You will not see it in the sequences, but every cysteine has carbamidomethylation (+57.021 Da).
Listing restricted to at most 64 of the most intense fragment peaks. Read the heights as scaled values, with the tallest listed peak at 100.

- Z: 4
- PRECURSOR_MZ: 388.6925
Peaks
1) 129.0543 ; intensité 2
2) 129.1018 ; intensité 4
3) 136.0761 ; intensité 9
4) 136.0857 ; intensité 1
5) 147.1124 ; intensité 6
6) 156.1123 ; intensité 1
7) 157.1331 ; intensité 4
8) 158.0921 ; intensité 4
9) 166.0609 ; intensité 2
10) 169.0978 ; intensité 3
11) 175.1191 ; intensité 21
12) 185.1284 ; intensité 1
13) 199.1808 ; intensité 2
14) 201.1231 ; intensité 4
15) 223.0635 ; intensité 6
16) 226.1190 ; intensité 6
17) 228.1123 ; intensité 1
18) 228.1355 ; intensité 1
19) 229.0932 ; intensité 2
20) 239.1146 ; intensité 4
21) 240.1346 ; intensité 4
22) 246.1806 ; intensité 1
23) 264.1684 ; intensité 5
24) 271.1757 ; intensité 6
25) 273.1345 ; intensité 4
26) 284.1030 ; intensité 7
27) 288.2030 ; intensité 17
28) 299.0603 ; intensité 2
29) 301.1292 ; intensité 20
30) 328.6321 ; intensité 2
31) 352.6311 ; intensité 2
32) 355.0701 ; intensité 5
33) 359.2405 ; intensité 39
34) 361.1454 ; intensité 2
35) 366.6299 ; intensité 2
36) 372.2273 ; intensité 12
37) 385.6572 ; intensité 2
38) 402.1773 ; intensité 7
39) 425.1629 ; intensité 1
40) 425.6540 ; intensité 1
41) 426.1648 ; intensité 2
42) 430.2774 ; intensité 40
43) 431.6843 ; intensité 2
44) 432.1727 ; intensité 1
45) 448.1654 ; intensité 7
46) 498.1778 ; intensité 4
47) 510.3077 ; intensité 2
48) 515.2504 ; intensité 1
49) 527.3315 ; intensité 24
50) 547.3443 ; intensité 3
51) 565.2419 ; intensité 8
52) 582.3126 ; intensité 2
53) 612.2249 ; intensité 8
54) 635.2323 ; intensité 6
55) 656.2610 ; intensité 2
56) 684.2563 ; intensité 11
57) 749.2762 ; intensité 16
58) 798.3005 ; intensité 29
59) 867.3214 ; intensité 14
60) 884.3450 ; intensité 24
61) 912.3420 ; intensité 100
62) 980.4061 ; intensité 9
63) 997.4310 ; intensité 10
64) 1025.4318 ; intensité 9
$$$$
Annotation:
* 912.34 = b7
* 430.28 = y4
* 359.24 = y3
* 798.30 = b6
* 527.33 = y5
* 884.35 = a7
* 175.12 = y1
* 301.13 = b2
* 288.20 = y2
* 684.26 = b5
* 997.43 = a8
* 1025.43 = b8
* 136.08 = imm Y
* 448.17 = b7-NH3^2+
* 271.18 = y2-NH3
* 264.17 = y5^2+
* 157.13 = internal-AL-CO
* 158.09 = y1-NH3
* 498.18 = internal-MDHN
* 240.13 = internal-PAA
* 273.13 = a2
* 169.10 = internal-PA
* 656.26 = a5
* 510.31 = y5-NH3
* 229.09 = internal-NN
* 185.13 = internal-AL
* 432.17 = b3
* 228.14 = internal-NL
Leading candidate: YHMDHNNLPAALR
P(correct): 99%
PTMs: none
Precursor error: -0.2 ppm
Bond coverage: 10 of 12
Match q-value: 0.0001
Neutral mass: 1550.741 Da

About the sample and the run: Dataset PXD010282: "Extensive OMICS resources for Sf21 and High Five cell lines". The study covers Spodoptera frugiperda and Trichoplusia ni. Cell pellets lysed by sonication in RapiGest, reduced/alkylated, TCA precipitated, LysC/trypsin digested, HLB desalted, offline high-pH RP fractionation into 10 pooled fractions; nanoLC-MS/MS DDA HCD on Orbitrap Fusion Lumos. The sample: strain: High Five; material: cells; extract: tryptic peptides, high pH reversed-phase prefractionated; method: MaxQuant Andromeda peak list, HCD FTMS. Proteins were proteolysed with trypsin. Fragments with a clear isotope pattern were recalculated as singly charged ions.